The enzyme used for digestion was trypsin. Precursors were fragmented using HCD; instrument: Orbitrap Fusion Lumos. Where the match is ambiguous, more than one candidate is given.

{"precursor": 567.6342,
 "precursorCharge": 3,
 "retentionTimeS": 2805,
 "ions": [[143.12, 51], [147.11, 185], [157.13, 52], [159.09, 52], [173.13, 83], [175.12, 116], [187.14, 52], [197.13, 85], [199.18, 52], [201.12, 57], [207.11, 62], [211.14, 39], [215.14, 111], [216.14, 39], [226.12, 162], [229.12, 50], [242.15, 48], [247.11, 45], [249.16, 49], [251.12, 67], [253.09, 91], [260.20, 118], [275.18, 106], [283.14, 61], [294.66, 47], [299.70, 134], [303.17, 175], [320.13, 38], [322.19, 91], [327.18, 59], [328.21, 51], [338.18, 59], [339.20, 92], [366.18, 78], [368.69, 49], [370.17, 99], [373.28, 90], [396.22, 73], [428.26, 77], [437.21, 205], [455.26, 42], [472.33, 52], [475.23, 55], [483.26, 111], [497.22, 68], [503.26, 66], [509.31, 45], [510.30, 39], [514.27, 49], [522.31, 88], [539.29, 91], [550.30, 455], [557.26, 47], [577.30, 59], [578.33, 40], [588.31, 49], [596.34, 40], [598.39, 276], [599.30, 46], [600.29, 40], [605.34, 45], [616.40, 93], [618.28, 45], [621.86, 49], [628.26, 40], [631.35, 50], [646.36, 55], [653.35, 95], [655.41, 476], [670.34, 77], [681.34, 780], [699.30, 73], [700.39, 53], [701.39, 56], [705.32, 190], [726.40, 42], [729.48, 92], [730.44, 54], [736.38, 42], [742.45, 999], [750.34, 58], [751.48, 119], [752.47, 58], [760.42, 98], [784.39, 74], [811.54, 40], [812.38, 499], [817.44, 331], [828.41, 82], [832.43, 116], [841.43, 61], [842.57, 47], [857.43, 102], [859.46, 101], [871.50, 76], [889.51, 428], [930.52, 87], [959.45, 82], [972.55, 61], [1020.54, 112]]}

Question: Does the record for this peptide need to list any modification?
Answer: None.

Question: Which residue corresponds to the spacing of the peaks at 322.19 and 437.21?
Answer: Measured gap 115.02 versus residue mass 115.03: a match to aspartate (D).

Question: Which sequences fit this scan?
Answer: AIHDLMMFSGPQILK - confident

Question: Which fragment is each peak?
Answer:
y7: 742.45
b6: 681.34
b7: 812.38
y6: 655.41
b5: 550.30
y8: 889.51
y5: 598.39
b4: 437.21
y1: 147.11
int PQ: 226.12
y5^2: 299.70
y2: 260.20
int SGPQ: 370.17
a6: 653.35
int PQI: 339.20
int HD: 253.09
b3: 322.19
y3: 373.28
a5: 522.31
b8: 959.45
int IHD: 366.18
y8-18: 871.50
a7: 784.39
int GPQI: 396.22
int HDLM: 497.22
int GPQ: 283.14
int DL-28: 201.12
a2: 157.13
y3^2: 187.14
y6^2: 328.21
int DL: 229.12
int QI: 242.15